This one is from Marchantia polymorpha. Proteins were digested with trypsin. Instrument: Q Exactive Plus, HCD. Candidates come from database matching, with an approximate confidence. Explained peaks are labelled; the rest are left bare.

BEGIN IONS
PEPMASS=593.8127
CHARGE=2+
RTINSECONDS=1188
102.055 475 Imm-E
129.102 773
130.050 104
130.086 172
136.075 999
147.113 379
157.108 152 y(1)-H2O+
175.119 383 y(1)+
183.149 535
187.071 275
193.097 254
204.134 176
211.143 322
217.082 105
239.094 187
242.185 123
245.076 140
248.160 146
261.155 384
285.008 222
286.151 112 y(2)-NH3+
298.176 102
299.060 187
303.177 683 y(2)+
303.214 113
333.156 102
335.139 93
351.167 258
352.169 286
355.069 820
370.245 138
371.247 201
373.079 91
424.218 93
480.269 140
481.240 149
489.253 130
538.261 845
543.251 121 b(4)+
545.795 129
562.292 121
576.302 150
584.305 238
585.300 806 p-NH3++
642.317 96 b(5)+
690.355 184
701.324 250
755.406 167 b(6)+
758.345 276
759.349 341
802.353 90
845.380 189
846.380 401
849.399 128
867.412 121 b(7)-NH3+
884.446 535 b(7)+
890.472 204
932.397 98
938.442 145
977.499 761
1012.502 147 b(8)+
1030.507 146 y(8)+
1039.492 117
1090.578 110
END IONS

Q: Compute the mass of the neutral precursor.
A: 1185.611 Da = 2 × (m/z − 1.00728).

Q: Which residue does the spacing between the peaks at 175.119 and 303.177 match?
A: Observed 128.058, residue mass 128.059, matched to glutamine (Q).

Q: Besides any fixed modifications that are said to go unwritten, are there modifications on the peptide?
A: No.

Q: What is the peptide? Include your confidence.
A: RQEEVLEQR
Probability: 98%
Likely co-fragmented peptide: KKDEDEGESGYGGYGGK (3+, m/z 592.60): y(1)+ 147.11, y(2)+ 204.13, y(3)+ 261.16, y(4)+ 424.22, y(5)+ 481.24, y(6)+ 538.26, y(7)+ 701.32, y(8)+ 758.35, b(7)+ 802.35, y(9)+ 845.38